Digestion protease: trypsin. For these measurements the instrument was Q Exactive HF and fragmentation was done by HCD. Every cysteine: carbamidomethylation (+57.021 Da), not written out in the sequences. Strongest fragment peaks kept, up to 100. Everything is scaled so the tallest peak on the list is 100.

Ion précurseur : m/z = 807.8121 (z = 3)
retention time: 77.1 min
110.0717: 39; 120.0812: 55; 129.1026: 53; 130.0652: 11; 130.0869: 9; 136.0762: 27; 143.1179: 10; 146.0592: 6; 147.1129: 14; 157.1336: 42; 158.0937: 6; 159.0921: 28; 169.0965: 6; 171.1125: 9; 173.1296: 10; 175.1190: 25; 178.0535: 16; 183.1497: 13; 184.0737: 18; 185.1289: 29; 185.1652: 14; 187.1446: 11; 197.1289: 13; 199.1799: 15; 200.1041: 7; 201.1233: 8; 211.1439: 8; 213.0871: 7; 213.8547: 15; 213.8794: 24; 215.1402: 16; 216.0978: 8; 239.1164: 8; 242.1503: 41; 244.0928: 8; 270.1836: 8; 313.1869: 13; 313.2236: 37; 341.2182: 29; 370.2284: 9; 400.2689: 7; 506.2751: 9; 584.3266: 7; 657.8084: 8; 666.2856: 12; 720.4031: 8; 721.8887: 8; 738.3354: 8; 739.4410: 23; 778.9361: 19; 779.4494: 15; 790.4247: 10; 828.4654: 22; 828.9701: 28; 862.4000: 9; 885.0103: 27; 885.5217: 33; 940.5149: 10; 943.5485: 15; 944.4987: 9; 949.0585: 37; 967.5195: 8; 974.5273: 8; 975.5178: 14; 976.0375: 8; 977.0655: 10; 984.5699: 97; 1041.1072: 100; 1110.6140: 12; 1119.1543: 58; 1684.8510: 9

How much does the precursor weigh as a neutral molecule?
2420.414 Da; that is (m/z − 1.00728) times 3.

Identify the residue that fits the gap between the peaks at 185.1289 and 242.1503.
The distance between the peaks is 57.0214, which fits the residue mass of glycine (G), 57.0215.

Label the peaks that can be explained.
- 120.0812: Imm-F
- 129.1026: y1-H2O+
- 130.0869: y1-NH3+
- 143.1179: internal-LG-CO
- 147.1129: y1+
- 157.1336: a2+
- 159.0921: Imm-W
- 171.1125: internal-LG
- 183.1497: internal-PL-CO
- 185.1289: b2+
- 200.1041: internal-AQ
- 211.1439: internal-PL
- 242.1503: b3+
- 270.1836: internal-LGV
- 313.1869: y5-NH3++
- 313.2236: a4+
- 341.2182: b4+
- 370.2284: y6++
- 400.2689: y3+
- 739.4410: y6+
- 778.9361: y13++
- 828.4654: y14++
- 828.9701: y14++ M+1
- 885.0103: y15++
- 940.5149: y16-NH3++
- 943.5485: y8+
- 949.0585: y16++
- 976.0375: y17-NH3++
- 984.5699: y17++
- 1041.1072: y18++
- 1110.6140: y10-NH3+
- 1119.1543: y20++

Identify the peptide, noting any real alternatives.
- ALGVLAQLVWSRALGFPLERPK, 99%